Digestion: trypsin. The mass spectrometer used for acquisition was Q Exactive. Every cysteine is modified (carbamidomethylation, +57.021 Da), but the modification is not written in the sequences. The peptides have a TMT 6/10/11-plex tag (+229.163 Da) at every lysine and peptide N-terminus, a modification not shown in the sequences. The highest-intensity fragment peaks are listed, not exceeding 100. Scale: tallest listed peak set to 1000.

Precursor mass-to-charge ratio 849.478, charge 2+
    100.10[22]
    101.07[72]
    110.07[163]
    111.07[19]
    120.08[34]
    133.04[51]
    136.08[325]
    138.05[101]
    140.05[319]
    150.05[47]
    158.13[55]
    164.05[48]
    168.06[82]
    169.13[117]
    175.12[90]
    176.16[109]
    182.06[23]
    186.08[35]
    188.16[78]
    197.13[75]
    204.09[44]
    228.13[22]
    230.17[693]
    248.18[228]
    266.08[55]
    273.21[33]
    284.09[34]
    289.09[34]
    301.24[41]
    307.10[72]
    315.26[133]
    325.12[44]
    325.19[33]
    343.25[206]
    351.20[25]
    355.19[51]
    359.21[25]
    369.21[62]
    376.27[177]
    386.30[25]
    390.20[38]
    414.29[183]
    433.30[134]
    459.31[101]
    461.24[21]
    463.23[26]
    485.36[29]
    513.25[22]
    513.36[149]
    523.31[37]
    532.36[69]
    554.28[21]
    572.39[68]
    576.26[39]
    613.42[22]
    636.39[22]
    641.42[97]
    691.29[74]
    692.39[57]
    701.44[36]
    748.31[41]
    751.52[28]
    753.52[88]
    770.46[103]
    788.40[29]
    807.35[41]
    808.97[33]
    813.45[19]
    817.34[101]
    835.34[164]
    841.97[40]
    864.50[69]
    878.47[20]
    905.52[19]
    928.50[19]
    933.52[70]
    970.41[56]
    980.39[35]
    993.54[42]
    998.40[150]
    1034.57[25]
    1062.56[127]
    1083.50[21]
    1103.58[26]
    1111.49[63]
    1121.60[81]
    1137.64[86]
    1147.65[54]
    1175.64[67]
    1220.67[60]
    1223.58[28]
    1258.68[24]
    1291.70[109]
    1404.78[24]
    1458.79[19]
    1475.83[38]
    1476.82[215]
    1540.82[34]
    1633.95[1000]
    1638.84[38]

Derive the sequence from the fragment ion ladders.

A neutral mass of 1696.941 Da follows from the precursor at m/z 849.478 with charge 2+.

y series from the C-terminal end, starting value H2O + H+ (19.018):
y1 376.27: +357.25 = K(+229.16)
y2 523.31: +147.04 = M(+15.99)
y3 636.39: +113.08 = L/I
y5 928.50: +292.11 = a gap that fits E + Y (order open)
Taking the last y ion from MH+ leaves 769.45 = an unassigned stretch

Beginning at a proton (1.007), read the b ions from the N-terminus:
b1 343.25: +342.24 = L/I with the terminal +229.16
b2 414.29: +71.04 = A
b3 513.36: +99.07 = V
b4 641.42: +128.06 = Q
b5 770.46: +129.04 = E
b6 933.52: +163.06 = Y
b7 1062.56: +129.04 = E
b8 1175.64: +113.08 = L/I
Last b ion to whole peptide (MH+, less water): 504.30 = a gap that fits K(+229.16) + M(+15.99) (order open)

The peptide in the match is IAVQEYEIM[Oxidation]K, at 1696.948 Da by calculation. Note that the steps do not separate L from I.

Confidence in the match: 0.99
Peak labels:
- tag ion, 230.17
- imm(Y), 136.08
- b1, 343.25
- b2, 414.29
- y1, 376.27
- b3, 513.36
- a1, 315.26
- b7, 1062.56
- y9-64, 1291.70
- b5, 770.46
- y2-64, 459.31
- b4, 641.42
- y7-64, 1121.60
- imm(Q), 101.07
- b6, 933.52
- y5-64, 864.50
- y3-64, 572.39
- b8, 1175.64
- y8-64, 1220.67
- a8, 1147.65
- y6-64, 993.54
- y2, 523.31
- y4-64, 701.44
- a3, 485.36
- a2, 386.30
- a7, 1034.57
- b9-64, 1258.68
- a4, 613.42
- y3, 636.39
- y5, 928.50
- a6, 905.52